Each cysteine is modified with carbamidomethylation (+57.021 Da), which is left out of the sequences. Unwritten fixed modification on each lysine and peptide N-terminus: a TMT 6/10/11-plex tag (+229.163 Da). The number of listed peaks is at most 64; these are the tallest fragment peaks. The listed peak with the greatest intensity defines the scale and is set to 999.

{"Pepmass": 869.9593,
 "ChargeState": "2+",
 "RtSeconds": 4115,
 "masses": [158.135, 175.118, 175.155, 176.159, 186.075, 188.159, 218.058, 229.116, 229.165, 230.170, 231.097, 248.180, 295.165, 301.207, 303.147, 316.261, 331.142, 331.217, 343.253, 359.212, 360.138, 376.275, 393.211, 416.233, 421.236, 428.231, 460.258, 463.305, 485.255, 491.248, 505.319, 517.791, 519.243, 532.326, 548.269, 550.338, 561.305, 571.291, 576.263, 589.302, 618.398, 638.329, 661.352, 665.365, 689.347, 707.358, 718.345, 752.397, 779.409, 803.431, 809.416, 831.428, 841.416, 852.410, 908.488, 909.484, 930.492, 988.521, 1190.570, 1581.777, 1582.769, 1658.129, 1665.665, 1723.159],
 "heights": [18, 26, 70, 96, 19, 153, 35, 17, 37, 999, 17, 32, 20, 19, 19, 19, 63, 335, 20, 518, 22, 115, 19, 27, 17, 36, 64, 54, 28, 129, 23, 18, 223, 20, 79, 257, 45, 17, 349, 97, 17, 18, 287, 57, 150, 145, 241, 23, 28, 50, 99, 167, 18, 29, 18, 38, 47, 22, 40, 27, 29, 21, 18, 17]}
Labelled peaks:
y1: 376.275
y2: 463.305
y3: 550.338
y4: 665.365
y5: 752.397
y6: 809.416
y7: 908.488
b1: 359.212
b2: 460.258
b3: 589.302
b4: 718.345
b5: 831.428
b6: 930.492
y3-H2O: 532.326
b3-H2O: 571.291
a1: 331.217
a3: 561.305
a5: 803.431
internal TEE: 360.138
tag ion: 230.170
Best candidate: ETEELVGSN[Deamidated]SSK (99%)
Modifications: deamidation on N9
Elemental formula: C67[13C]8H125N15[15N]2O29
Bonds covered: 11 of 11
Protein: Serine/threonine-protein phosphatase 4 regulatory subunit 2 (PPP4R2, Q9NY27)
Order not shown by the fragments: none

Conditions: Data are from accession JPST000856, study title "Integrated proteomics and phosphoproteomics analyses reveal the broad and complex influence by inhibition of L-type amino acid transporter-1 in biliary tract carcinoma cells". This one is from Homo sapiens. Sample conditions: strain: KKU-213; material: biliary tract cancer cells; extract: whole proteome. Digest: trypsin. MS/MS acquired on Q Exactive.